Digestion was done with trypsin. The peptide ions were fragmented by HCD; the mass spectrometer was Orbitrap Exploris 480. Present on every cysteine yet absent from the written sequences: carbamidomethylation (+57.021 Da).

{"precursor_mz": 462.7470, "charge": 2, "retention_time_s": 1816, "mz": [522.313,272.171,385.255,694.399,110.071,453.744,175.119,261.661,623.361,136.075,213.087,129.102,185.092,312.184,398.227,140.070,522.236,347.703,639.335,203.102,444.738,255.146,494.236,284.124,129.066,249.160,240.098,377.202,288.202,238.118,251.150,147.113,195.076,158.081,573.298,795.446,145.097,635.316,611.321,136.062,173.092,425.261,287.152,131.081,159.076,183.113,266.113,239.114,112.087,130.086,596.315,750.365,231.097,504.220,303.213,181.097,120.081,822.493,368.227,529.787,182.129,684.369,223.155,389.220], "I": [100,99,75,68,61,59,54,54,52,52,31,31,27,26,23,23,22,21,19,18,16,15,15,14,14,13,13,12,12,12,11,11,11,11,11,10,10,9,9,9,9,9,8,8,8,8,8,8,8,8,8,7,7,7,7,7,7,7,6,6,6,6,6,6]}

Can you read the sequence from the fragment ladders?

Taking the precursor at m/z 462.7470 with its charge of 2+, we get a neutral mass of 923.479 Da.

Stepping through the y ions from the C-terminus, beginning from water plus a proton (19.018):
y1 175.119: +156.101 = R
y2 272.171: +97.052 = P
y3 385.255: +113.084 = L/I
y4 522.313: +137.058 = H
y5 623.361: +101.048 = T
y6 694.399: +71.038 = A
y7 795.446: +101.047 = T
Whole peptide (MH+) minus the last y ion: 129.04 = E

The matched peptide is ETATHLPR, calculated mass 923.482 Da. The steps do not tell L from I, so the letters chosen there are not shown by the ladders.

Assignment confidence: very high, 99%
Ion assignments: 110.071 immonium H | 112.087 immonium R-NH3 | 145.097 int TA-CO | 173.092 int TA | 175.119 y1 | 203.102 a2 | 213.087 b2-H2O | 223.155 int HL-CO | 231.097 b2 | 239.114 int TH | 251.150 int HL | 255.146 y2-NH3 | 261.661 y4^2 | 272.171 y2 | 284.124 b3-H2O | 312.184 y5^2 | 347.703 y6^2 | 368.227 y3-NH3 | 385.255 y3 | 389.220 y7-H2O^2 | 398.227 y7^2 | 453.744 prec-H2O^2 | 522.313 y4 | 623.361 y5 | 635.316 b6-H2O | 694.399 y6 | 795.446 y7